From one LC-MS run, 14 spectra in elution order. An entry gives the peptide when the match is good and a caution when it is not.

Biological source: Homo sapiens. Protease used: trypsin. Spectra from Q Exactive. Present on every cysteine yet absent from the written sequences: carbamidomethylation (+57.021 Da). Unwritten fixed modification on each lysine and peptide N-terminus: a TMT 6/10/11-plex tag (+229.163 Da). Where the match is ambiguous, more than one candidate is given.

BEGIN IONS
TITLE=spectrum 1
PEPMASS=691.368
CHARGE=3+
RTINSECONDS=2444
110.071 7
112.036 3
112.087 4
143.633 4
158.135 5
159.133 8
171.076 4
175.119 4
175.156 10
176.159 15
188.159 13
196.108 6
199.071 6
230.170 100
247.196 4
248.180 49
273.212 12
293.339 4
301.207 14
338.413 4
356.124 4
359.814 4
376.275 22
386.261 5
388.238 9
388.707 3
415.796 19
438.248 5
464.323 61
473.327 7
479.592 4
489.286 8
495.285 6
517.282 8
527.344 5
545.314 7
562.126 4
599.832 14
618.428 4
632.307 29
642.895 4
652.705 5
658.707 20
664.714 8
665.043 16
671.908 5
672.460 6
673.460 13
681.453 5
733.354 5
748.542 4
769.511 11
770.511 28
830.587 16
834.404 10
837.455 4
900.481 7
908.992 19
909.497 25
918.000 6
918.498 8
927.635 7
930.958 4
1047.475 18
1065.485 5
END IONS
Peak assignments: cleaved tag 230.170; y4++ 464.323; b4 632.307; y1 376.275; precursor-H3PO4+++ 658.707; y3++ 415.796; b9-H3PO4 1047.475; y3 830.587; b1 301.207; a1 273.212; b6 834.404; b2 388.238; b3 517.282; a3 489.286; y4 927.635; y6-H3PO4++ 527.344; y9-H3PO4++ 671.908; b5 733.354; y12-H3PO4++ 837.455
Match: ASEDTTSGS(ph)PPKK 95%
Mods: phosphorylation on S9 | Formula: C77[13C]12H150N18[15N]3O32P | Protein: Apoptosis inhibitor 5 (API5, Q9BZZ5) | Taxon: Homo sapiens

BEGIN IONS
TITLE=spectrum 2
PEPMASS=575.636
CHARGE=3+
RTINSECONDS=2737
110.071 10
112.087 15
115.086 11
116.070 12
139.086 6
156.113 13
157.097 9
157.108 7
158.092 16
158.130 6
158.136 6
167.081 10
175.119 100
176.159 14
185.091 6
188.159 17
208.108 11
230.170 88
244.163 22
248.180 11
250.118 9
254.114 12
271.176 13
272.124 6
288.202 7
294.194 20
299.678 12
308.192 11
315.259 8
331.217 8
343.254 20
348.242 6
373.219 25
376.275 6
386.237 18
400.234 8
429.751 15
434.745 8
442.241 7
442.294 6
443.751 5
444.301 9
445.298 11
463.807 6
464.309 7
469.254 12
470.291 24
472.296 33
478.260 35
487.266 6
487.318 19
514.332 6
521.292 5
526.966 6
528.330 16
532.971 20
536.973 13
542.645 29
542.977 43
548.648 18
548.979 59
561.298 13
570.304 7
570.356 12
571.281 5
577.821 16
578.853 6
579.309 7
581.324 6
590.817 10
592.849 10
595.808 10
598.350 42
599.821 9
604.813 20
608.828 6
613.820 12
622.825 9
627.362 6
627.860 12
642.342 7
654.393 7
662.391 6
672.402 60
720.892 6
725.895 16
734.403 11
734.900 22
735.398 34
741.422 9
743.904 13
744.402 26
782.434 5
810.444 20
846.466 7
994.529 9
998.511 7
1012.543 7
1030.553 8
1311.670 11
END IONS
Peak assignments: y1 175.119; cleaved tag 230.170; y6 672.402; precursor-H3PO4+++ 542.977; b3-NH3 598.350; b7-H3PO4++ 478.260; b2-NH3 470.291; b2++ 244.163; b2 487.318; y1-NH3 158.092; imm(R-NH3) 112.087; y2-NH3 271.176; int. PSS-H2O 254.114; b3-NH3++ 299.678; int. RQPS 469.254; b10-H3PO4++ 613.820; b3++ 308.192; y7-H3PO4 741.422; b5++ 400.234; b1 331.217; b6-H2O++ 434.745; y1-H2O 157.108; y10-H3PO4 1012.543; y2 288.202; b9-H3PO4++ 570.304; y6-H2O 654.393; int. PSS 272.124; b6++ 443.751; b5-NH3 782.434
Match: TRQPSSS(ph)PSSIIR 90% or TRQPSS(ph)SPSSIIR 5%
Same sequence; the site is what is uncertain.
Mods: phosphorylation on S7 | Formula: C66[13C]4H123N21[15N]O26P | Protein: Protein FAM117B (FAM117B, Q6P1L5) | Taxon: Homo sapiens

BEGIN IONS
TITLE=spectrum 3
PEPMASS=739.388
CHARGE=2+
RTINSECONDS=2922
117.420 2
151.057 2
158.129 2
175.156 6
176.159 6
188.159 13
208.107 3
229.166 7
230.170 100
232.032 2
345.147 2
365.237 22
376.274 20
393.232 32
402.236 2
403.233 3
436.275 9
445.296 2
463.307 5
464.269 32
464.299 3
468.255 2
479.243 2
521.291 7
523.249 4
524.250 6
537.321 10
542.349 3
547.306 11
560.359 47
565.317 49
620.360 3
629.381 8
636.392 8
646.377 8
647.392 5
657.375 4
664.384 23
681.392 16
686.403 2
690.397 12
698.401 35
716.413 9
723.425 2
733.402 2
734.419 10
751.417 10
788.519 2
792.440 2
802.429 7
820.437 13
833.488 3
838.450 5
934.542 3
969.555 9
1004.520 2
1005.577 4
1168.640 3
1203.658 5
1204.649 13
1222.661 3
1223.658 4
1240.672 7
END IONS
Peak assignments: cleaved tag 230.170; b3 565.317; y3 560.359; b1 393.232; b2 464.269; b4 664.384; a1 365.237; y1 376.274; b6-H3PO4 820.437; precursor-H3PO4++ 690.397; b3-H2O 547.306; b5 751.417; a3 537.321; y5-H3PO4 716.413; a2 436.275; a4 636.392; b4-H2O 646.377; y4-H3PO4 629.381; y2 463.307; y3-H2O 542.349; b5-H2O 733.402; b8-H3PO4 1004.520; a5 723.425; y2-H2O 445.296
Match: YATVSS(ph)PSK 95%
Mods: phosphorylation on S6 | Formula: C57[13C]8H107N12[15N]2O22P | Protein: OTU domain-containing protein 4 (OTUD4, Q01804) | Taxon: Homo sapiens

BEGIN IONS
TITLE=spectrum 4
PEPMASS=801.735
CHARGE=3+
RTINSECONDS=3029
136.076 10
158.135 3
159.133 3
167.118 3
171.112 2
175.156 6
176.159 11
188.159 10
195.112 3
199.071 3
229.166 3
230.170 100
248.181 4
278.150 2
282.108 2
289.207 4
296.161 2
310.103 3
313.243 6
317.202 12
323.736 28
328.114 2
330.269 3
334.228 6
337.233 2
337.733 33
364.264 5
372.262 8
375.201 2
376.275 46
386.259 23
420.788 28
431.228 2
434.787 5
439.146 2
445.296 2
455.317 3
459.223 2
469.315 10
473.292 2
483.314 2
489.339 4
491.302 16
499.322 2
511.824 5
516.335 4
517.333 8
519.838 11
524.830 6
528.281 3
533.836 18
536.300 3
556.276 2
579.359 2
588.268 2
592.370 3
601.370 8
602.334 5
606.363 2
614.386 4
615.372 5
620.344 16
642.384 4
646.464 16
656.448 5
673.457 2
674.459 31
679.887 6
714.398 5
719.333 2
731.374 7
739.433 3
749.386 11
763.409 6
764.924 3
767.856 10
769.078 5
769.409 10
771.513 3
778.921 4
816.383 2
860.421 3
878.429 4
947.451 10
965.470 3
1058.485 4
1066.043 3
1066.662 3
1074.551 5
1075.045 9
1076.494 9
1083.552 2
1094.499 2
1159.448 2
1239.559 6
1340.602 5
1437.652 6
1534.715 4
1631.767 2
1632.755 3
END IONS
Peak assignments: cleaved tag 230.170; y1 376.275; b2++ 337.733; b2 674.459; b3++ 386.259; b6++ 533.836; y3 620.344; a2 646.464; y2 491.302; b1 317.202; y4 749.386; imm(Y) 136.076; y11-H3PO4++ 767.856; y6-H3PO4 947.451; precursor-H3PO4+++ M+1 769.409; y7-H3PO4 1076.494; y4-H2O 731.374; y8-H3PO4 1239.559; b6-H2O++ 524.830; y10-H3PO4 1437.652; b8++ 679.887; b9-H3PO4++ 714.398; b4++ 434.787; precursor-H3PO4+++ 769.078; b2-H2O 656.448; y3-H2O 602.334; b7++ 615.372; y9-H3PO4 1340.602; y11-H3PO4 1534.715; y5 878.429; b10-H3PO4++ 778.921; a1 289.207; b13-H3PO4++ 965.470; b3 771.513; int. PP-CO 167.118; y5-H2O 860.421; b6 1066.662; int. PP 195.112; int. KP 455.317; b5++ 483.314; y10-H3PO4++ 719.333; int. PPT-H2O 278.150; y2-H2O 473.292; y12-H3PO4++ 816.383; b7-H2O++ 606.363; int. PPTYE 588.268; int. PPTY 459.223; int. PPPTY 556.276; y12-H3PO4 1631.767; int. PPT 296.161
Match: SKPPPTYES(ph)EEEDK 99%
Mods: phosphorylation on S9 | Formula: C94[13C]12H167N19[15N]3O38P | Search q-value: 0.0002 | Protein: Bromodomain-containing protein 4 (BRD4, O60885) | Taxon: Homo sapiens

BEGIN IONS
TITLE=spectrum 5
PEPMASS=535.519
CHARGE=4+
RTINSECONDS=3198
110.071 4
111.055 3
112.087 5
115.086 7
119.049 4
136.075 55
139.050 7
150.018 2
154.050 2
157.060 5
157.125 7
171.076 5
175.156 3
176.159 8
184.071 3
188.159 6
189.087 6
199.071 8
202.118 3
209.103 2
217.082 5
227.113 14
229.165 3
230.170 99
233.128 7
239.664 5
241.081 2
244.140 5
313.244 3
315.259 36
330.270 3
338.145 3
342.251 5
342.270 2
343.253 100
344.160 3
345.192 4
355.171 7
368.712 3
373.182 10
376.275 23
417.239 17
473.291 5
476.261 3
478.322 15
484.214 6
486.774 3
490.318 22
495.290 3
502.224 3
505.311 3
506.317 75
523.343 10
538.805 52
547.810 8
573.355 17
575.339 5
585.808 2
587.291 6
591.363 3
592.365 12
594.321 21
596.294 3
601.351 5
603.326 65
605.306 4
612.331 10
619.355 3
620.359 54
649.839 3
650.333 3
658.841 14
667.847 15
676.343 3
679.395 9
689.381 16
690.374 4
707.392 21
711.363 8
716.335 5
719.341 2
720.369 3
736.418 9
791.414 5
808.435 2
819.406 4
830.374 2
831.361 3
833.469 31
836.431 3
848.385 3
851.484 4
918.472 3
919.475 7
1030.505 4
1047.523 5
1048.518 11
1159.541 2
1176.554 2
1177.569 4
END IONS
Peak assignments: b1 343.253; cleaved tag 230.170; b2 506.317; imm(Y) 136.075; b3 620.359; y7-H3PO4++ 538.805; a1 315.259; y5-H3PO4 833.469; y1 376.275; y2 490.318; b4 707.392; y5-H3PO4++ 417.239; y3-H3PO4 573.355; b4-H2O 689.381; a2 478.322; y9-H3PO4++ 667.847; a3 592.365; int. ESR 373.182; a4 679.395; y4-H3PO4 736.418; int. SE-H2O 199.071; y10-H3PO4++ 711.363; int. ESR-H2O 355.171; int. SE-CO 189.087; imm(R-NH3) 112.087; int. SR 244.140; y2-NH3 473.291; int. SE 217.082; b5-NH3 819.406; int. EESR 502.224; b5 836.431; y4-H3PO4++ 368.712; b8-NH3++ 596.294; y6-H3PO4++ 495.290; a5 808.435
Match: LYNSEESRPYT(ph)NK 98%
Mods: phosphorylation on T11 | Formula: C85[13C]8H146N21[15N]2O32P | Protein: Cyclin-dependent kinase 12 (CDK12, Q9NYV4) | Taxon: Homo sapiens

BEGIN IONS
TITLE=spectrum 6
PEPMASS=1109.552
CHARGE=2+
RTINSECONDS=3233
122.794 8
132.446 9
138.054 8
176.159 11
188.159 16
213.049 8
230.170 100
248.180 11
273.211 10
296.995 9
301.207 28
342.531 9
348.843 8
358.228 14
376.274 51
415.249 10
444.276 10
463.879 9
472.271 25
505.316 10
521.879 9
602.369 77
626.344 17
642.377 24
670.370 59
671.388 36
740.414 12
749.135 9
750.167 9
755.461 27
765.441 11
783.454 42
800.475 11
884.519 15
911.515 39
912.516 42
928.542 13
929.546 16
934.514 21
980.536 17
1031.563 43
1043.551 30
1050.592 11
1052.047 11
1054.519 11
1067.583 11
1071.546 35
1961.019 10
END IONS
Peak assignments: cleaved tag 230.170; y3 602.369; b6 670.370; y1 376.274; b8 M+1 912.516; b7 783.454; b8 911.515; y4-H3PO4 671.388; b9 1071.546; a9 1043.551; b1 301.207; a7 755.461; b4 472.271; a6 642.377; b2 358.228; b9-NH3 1054.519; b7-H2O 765.441; a1 273.211; a4 444.276; b3 415.249; y2 505.316
Match: AGGGPTLQCPPPSS(ph)PEK 95%
Mods: phosphorylation on S14 | Formula: C87[13C]8H155N22[15N]2O32PS | Protein: Membrane-bound acylglycerophosphatidylinositol O-acyltransferase MBOAT7 (MBOAT7, Q96N66) | Taxon: Homo sapiens

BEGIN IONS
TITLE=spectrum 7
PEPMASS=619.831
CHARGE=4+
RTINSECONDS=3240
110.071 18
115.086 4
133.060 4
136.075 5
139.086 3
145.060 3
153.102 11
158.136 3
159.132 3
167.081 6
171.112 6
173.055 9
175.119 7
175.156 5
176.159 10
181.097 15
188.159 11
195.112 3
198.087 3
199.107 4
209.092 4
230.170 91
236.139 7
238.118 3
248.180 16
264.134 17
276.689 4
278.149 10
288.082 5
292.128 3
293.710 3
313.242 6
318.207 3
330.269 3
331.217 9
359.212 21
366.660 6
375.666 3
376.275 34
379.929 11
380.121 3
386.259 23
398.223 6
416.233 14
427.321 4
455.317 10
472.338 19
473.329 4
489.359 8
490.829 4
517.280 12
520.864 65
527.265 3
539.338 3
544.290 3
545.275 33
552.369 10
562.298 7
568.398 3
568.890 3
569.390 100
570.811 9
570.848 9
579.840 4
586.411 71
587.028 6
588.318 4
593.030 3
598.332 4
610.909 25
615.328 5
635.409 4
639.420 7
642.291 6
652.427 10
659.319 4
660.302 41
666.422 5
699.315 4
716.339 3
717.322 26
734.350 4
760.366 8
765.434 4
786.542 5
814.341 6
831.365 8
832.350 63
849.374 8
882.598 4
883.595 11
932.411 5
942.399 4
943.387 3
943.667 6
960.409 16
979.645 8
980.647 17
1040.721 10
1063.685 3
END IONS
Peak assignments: y6++ 569.390; cleaved tag 230.170; y3 586.411; y5++ 520.864; b6 832.350; b4 660.302; y1 376.275; b3 545.275; b5 717.322; y7-H3PO4++ 610.909; b1 359.212; y4++ 472.338; b7 960.409; int. PT-H2O 181.097; b2 416.233; a3 517.280; y6+++ 379.929; int. PPK 552.369; y5 1040.721; int. PK 455.317; a1 331.217; int. DG 173.055; y2 489.359; b6-H2O 814.341; b2-H2O 398.223; b4-H2O 642.291; y4 943.667; int. PT-CO 171.112; a7 932.411; int. DGD 288.082; precursor-H2O++++ 615.328; b5-H2O 699.315; int. PK-CO 427.321; b7-H2O 942.399; int. PT 199.107; b3-H2O 527.265; y3-H2O 568.398; int. PP 195.112; b7-NH3 943.387; y3++ 293.710; int. DG-CO 145.060; int. PTT(ph) 380.121
Match: EGEDGDQPTT(ph)PPKPLK 95%
Mods: phosphorylation on T10 | Formula: C97[13C]12H178N22[15N]3O37P | Protein: DNA ligase 1 (LIG1, P18858) | Taxon: Homo sapiens

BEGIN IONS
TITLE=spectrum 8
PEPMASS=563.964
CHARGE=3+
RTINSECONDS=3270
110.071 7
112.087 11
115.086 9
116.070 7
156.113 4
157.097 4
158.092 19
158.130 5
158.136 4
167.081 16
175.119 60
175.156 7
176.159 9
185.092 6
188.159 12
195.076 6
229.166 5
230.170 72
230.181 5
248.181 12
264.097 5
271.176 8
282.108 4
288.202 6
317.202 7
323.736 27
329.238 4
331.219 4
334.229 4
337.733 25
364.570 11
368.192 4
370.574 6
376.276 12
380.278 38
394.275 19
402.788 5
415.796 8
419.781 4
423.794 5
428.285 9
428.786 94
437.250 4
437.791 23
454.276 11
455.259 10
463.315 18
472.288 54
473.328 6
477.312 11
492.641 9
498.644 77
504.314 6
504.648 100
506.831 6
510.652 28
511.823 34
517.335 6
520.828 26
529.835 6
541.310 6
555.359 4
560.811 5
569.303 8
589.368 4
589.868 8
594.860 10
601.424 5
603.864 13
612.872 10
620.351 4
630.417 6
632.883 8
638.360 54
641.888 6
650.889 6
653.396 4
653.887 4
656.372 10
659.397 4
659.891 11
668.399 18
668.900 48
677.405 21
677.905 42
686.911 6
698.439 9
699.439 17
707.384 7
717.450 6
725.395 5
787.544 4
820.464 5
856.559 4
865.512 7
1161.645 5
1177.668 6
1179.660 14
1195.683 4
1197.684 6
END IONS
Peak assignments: b4-H3PO4++ 428.786; cleaved tag 230.170; y1 175.119; y6-H3PO4 638.360; y4 472.288; b2++ 337.733; b3++ 394.275; y1-NH3 158.092; b5-H3PO4++ 477.312; imm(R-NH3) 112.087; y4-H2O 454.276; y4-NH3 455.259; y2-NH3 271.176; b1 317.202; y2 288.202; y5-H3PO4 541.310; b6-H3PO4++ 560.811; b4-H3PO4 856.559; b3 787.544
Match: SKLS(ph)PS(ph)PSLR 99%
Mods: phosphorylation on S4 and phosphorylation on S6 | Formula: C62[13C]8H124N16[15N]2O25P2 | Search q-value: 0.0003 | Protein: Zinc finger CCCH domain-containing protein 13 (ZC3H13, Q5T200) | Taxon: Homo sapiens

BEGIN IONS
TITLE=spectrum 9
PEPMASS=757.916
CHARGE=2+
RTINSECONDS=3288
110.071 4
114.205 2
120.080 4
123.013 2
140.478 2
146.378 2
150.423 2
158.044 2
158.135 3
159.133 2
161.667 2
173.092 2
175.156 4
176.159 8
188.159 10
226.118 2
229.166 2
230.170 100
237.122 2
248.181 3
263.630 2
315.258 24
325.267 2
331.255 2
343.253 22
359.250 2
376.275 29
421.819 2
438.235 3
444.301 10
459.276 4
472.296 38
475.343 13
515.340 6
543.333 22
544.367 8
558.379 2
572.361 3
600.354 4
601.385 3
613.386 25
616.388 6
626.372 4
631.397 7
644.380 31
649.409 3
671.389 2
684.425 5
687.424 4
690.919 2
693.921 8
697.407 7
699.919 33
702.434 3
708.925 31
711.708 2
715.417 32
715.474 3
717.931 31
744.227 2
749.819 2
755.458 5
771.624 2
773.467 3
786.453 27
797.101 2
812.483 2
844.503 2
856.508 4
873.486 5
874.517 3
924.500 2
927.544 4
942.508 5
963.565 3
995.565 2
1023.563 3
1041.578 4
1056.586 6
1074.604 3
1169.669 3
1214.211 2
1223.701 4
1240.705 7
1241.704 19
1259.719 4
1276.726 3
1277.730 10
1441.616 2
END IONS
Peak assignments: cleaved tag 230.170; b2 472.296; b5 715.417; precursor-H3PO4++ 708.925; b4 644.380; y1 376.275; b6 786.453; a1 315.258; b3 543.333; b1 343.253; y2 475.343; a2 444.301; y3-H3PO4 544.367; y4-H3PO4 631.397; b5-H2O 697.407; a4 616.388; a3 515.340; b7 873.486; b8-H3PO4 942.508; b4-H2O 626.372; a5 687.424; b9-H3PO4 1041.578; y5-H3PO4 702.434; y7-H3PO4 874.517; y9-H3PO4 1074.604; y6-H3PO4 773.467; int. AT 173.092; y1-NH3 359.250
Match: LEATAASS(ph)VK 99%
Mods: phosphorylation on S8 | Formula: C57[13C]8H114N13[15N]2O23P | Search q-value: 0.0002 | Protein: Anillin (ANLN, Q9NQW6) | Taxon: Homo sapiens

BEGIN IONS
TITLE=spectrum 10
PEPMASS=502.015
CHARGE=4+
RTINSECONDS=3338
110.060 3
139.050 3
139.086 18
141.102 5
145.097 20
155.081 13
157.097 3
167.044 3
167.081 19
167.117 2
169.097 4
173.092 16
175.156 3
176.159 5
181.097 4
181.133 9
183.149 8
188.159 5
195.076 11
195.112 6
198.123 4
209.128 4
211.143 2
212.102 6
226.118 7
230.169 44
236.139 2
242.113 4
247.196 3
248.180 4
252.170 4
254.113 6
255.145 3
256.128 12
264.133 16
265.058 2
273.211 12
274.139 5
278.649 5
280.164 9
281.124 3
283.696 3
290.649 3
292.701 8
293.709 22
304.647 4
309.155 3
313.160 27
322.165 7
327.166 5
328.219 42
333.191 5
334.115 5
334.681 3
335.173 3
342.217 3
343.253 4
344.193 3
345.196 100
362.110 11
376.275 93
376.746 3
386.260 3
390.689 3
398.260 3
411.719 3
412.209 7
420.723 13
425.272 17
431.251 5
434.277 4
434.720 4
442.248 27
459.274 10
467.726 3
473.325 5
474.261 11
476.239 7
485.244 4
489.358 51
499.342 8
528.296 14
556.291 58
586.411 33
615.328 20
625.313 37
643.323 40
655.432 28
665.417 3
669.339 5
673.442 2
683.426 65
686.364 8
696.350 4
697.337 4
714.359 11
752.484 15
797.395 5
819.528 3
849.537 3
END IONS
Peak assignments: b1 345.196; y1 376.275; b3 556.291; y2 489.358; cleaved tag 230.169; y4-H3PO4++ 328.219; b4 643.323; b4-H2O 625.313; y3 586.411; y4-H3PO4 655.432; b2 442.248; y3++ 293.709; int. AT-CO 145.097; a4 615.328; y6-H3PO4++ 425.272; int. AT 173.092; y5-H3PO4 752.484; a3 528.296; int. AT-H2O 155.081; int. TAT-H2O 256.128; b5 714.359; y6++ 474.261; int. PPS(ph) 362.110; int. PL-CO 183.149; a5 686.364; int. PP 195.112; int. PN 212.102; b6-H2O 797.395; int. AP-CO 141.102; int. TAT 274.139; int. AP 169.097; b5-H2O 696.350; b5-NH3 697.337; y5-H3PO4++ 376.746; y6-H3PO4 849.537; int. PP-CO 167.117; int. PL 211.143; int. PS(ph) 265.058
Match: DPNSATATAPPS(ph)PLK 95%
Mods: phosphorylation on S12 | Formula: C79[13C]8H144N19[15N]2O30P | Protein: Ras-responsive element-binding protein 1 (RREB1, Q92766) | Taxon: Homo sapiens

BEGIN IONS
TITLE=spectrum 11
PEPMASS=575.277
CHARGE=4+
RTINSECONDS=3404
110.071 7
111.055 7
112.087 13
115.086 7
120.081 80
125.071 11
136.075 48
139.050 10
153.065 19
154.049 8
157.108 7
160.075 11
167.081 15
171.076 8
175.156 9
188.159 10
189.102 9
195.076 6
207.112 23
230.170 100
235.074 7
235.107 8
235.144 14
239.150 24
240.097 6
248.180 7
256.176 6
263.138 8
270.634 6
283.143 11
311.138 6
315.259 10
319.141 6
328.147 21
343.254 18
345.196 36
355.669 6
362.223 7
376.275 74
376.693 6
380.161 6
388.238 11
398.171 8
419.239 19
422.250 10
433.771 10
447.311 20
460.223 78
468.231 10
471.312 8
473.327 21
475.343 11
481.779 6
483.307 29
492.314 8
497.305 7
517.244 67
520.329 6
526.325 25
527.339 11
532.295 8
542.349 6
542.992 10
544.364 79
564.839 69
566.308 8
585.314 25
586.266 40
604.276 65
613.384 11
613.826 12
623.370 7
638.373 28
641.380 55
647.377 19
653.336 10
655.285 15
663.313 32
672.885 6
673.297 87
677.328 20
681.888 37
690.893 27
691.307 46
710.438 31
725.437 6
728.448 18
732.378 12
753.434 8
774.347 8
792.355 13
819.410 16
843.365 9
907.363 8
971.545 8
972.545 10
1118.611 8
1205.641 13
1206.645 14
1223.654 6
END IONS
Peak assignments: cleaved tag 230.170; b5-H2O 673.297; imm(F) 120.081; y3 544.364; b2 460.223; y1 376.275; y8-H3PO4++ 564.839; b3 517.244; b4 604.276; imm(Y) 136.075; b5 691.307; b4-H2O 586.266; y10-H3PO4++ 681.888; b1 345.196; a5 663.313; y5-H3PO4 710.438; y7-H3PO4++ 483.307; y9-H3PO4++ 638.373; int. SF-CO 207.112; y2 447.311; int. YVR 419.239; int. YV-CO 235.144; imm(R-NH3) 112.087; y8++ 613.826; y4-H3PO4 613.384; int. FY-CO 283.143; y3-NH3 527.339; y6-H3PO4++ 433.771; y7++ 532.295; b6-CH4SO 774.347; int. SFY 398.171; int. YV 263.138; int. SF 235.107; b7-H2O 907.363; int. FYVR 566.308; int. SM(ox) 235.074; int. VR 256.176; int. SFY-H2O 380.161; int. FY 311.138
Match: DDGSSM(ox)SFYVRPS(ph)PAK 99%
Mods: oxidation on M6 and phosphorylation on S13 | Formula: C91[13C]8H155N22[15N]2O34PS | Protein: Telomeric repeat-binding factor 2-interacting protein 1 (TERF2IP, Q9NYB0) | Taxon: Homo sapiens

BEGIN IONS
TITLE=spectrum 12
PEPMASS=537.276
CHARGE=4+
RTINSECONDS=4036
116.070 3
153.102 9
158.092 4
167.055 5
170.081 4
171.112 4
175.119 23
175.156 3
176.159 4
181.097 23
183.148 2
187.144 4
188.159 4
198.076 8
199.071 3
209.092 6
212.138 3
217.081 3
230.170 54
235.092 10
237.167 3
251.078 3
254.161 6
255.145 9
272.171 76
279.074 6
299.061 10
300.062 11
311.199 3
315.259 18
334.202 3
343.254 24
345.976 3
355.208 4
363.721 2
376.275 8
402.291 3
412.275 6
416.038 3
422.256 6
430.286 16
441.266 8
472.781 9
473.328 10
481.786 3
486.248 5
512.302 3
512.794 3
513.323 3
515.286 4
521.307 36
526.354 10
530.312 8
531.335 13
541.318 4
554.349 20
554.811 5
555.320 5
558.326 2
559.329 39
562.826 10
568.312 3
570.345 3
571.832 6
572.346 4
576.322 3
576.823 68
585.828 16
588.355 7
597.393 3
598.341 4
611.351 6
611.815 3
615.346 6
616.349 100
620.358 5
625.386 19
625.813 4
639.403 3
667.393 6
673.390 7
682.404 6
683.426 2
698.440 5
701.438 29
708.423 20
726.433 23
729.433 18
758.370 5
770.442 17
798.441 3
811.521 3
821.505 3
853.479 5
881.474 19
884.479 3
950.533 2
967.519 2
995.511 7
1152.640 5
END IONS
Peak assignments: b4 616.349; y2 272.171; cleaved tag 230.170; b3 559.329; y7-H3PO4++ 521.307; a5 701.438; b1 343.254; y1 175.119; a1 315.259; b5 729.433; b2 430.286; a3 531.335; y6-H3PO4++ 472.781; y2-NH3 255.145; a4 588.355; b2-H2O 412.275; y5-H3PO4++ 422.256; y2-H2O 254.161; y4-H3PO4 486.248; b3-H2O 541.318; y3-H3PO4 355.208; y1-NH3 158.092; b4-H2O 598.341; y8-H3PO4++ 611.815; a2 402.291
Match: ISEGLPT(ph)PTKMT(ph)PR 99%
Mods: phosphorylation on T7 and phosphorylation on T12 | Formula: C82[13C]8H156N20[15N]2O31P2S | Protein: Retinoblastoma-associated protein (RB1, P06400) | Taxon: Homo sapiens

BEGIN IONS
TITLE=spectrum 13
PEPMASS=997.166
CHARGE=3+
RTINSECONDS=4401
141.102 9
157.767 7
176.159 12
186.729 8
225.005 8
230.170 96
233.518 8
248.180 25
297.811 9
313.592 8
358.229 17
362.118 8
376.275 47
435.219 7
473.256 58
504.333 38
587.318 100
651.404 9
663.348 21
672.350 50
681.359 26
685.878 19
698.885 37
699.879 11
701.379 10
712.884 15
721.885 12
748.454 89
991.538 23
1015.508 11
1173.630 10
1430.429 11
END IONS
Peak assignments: b6++ 587.318; cleaved tag 230.170; y4 748.454; b2 473.256; b8-H3PO4++ 672.350; y1 376.275; y2 504.333; y7 991.538; b1 358.229; b9-H3PO4++ 721.885; b6 1173.630; int. DKPM 701.379; y3 651.404
Match: QDKPMDTS(ph)VLSEEGGEPFQK 60% or QDKPMDT(ph)SVLSEEGGEPFQK 25% or QDKPMDTSVLS(ph)EEGGEPFQK 15%
Same sequence; the site is what is uncertain.
Protein: TP53-binding protein 1 (TP53BP1, Q12888) | Taxon: Homo sapiens

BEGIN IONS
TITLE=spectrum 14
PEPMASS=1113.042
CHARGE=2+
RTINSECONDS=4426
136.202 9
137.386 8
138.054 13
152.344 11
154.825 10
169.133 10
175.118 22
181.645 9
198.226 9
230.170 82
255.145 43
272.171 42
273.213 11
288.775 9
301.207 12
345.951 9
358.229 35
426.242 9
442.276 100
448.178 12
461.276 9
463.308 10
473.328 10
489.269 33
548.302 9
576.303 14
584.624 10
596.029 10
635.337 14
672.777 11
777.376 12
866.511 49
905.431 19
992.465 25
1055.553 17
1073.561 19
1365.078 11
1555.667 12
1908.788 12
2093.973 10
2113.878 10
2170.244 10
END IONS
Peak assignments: y4 442.276; cleaved tag 230.170; y8 866.511; y2-NH3 255.145; y2 272.171; b2 358.229; b3 489.269; b8 992.465; y1 175.118; b7 905.431; b4 576.303; b6 777.376; b1 301.207; a1 273.213; a4 548.302; a3 461.276
Match: AGMSSNQSISS(ph)PVLDAVPR 80% or AGMSSNQSIS(ph)SPVLDAVPR 15%
Same sequence; the site is what is uncertain.
Protein: Serine/arginine repetitive matrix protein 2 (SRRM2, Q9UQ35) | Taxon: Homo sapiens